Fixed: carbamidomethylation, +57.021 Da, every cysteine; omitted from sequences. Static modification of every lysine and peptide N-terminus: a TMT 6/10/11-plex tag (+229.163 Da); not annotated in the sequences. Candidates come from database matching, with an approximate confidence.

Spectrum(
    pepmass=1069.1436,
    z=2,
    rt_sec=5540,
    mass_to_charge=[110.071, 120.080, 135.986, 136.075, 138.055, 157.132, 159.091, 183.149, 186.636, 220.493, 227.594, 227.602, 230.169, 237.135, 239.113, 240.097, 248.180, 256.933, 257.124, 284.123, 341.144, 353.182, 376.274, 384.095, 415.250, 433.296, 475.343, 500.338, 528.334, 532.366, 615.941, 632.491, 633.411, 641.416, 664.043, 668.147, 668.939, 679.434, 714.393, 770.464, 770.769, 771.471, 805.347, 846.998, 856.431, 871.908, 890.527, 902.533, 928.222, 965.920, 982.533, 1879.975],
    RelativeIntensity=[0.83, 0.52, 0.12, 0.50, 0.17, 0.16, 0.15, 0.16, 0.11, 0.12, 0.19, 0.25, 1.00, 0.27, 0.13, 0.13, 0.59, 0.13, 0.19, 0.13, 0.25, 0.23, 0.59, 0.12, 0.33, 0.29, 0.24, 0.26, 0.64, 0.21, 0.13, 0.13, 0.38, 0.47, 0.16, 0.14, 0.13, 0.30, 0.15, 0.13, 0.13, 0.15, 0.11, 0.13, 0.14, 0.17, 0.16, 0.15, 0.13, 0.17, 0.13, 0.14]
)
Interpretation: ANIIFNTALGTIFGVK (99%)
PTMs: only the fixed ones | Molecular formula: C95[13C]8H167N21[15N]2O25 | Calculated mass: 2136.2713 Da | Error: +0.7 ppm | Explained intensity: 37% | Bonds covered: 8 of 15 | Protein match: Sulfide:quinone oxidoreductase, mitochondrial (Sqor, Q9R112) | Residues: 225-240 | Measured neutral mass: 2136.273 Da | Residues the ladder does not order: A1-N2, F5-N6, T7-I12
Peak identities: intact tag (230.169) | b3 (528.334) | y1 (376.274) | imm F (120.080) | b4 (641.416) | b2 (415.250) | y4 (679.434) | a3 (500.338) | y2 (475.343) | y3 (532.366) | b6 (902.533)

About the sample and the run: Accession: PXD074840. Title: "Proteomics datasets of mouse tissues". Biological source: Mus musculus. Sample conditions: strain: C57BL/6N; sex: male and female mixed in TMT set. Proteolysis was carried out with trypsin. Instrument and fragmentation method: Orbitrap Exploris 240, HCD.